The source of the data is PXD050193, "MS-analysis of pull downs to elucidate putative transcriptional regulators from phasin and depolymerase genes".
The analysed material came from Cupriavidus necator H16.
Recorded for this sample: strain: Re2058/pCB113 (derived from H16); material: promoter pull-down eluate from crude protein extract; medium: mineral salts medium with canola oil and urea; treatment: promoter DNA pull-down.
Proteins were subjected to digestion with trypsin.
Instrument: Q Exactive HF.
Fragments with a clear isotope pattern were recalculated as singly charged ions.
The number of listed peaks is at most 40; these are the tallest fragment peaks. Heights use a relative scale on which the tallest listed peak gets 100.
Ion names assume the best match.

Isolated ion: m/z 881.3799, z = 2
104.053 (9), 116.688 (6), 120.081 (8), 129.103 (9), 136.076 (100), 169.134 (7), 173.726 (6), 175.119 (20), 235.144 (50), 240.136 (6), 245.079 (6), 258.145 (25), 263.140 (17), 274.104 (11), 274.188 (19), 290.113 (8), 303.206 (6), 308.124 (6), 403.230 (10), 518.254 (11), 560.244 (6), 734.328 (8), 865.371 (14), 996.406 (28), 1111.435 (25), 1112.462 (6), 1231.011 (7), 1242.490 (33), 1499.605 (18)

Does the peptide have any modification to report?
No reportable modification.

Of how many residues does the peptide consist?
Peptide length = 15 residues.

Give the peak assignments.
mz,ion
175.119,y1 +R
274.188,y2 +V
403.230,y3 +E
518.254,y4 +D
734.328,y6 +TD
865.371,y7 +M
996.406,y8 +M
1111.435,y9 +D
1242.490,y10 +M
1499.605,y13 +SGL
263.140,b2 +VY
235.144,a2
240.136,int(SGL-H2O)
245.079,int(DE)
258.145,int(SGL)
290.113,int(YSG-H2O)
308.124,int(YSG)
104.053,Imm-M
136.076,Imm-Y

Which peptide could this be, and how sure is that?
{"VYSGLMDMMTDDEVR": "99%"}